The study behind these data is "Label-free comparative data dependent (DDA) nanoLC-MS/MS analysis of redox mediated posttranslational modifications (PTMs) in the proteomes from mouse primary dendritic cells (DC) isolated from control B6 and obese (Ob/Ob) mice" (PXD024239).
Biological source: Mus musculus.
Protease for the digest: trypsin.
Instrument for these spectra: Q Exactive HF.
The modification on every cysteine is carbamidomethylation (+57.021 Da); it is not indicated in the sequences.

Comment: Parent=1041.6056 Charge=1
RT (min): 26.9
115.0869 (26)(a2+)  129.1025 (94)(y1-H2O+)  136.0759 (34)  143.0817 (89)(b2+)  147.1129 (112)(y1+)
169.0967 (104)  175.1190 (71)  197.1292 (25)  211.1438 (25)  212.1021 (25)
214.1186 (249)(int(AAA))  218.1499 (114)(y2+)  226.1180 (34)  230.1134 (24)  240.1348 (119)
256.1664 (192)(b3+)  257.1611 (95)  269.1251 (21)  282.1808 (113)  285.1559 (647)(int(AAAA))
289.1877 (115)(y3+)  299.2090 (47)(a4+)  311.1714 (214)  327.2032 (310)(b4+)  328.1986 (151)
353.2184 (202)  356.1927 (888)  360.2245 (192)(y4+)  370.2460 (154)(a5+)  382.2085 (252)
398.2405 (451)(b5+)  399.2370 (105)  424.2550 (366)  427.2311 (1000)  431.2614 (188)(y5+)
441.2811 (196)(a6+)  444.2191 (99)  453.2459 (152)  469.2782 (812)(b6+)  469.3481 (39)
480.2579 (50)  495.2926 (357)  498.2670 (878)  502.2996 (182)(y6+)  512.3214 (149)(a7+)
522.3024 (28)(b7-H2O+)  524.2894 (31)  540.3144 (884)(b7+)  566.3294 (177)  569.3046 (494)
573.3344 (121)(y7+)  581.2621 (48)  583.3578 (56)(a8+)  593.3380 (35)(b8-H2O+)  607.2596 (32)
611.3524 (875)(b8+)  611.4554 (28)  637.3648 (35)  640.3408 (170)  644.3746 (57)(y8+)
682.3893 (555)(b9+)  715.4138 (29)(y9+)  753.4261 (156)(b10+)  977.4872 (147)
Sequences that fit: {"AAIAAAAAAAAAK": 0.99}
Mods: none; Calculated monoisotopic mass: 1040.5978 Da; Precursor error: +0.5 ppm; Bonds covered: 11 of 12; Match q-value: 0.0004; Source protein: Large ribosomal subunit protein eL14 (Rpl14, Q9CR57); Residues: 148-160; Taxon: Mus musculus